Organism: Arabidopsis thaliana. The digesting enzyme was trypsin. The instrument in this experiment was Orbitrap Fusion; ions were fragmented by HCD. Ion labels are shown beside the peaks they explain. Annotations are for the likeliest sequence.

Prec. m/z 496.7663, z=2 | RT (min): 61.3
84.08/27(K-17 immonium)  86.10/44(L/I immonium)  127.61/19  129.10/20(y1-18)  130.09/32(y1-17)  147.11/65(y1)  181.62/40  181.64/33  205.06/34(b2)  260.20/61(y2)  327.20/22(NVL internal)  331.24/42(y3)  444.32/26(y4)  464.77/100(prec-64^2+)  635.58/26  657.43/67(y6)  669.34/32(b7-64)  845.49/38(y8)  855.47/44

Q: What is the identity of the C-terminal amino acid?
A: Residue: lysine (K).

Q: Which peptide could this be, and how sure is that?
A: M(ox)GMNVLALK - 99%

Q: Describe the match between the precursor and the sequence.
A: The calculated value is m/z 496.7670, and the resulting error is -1.4 ppm.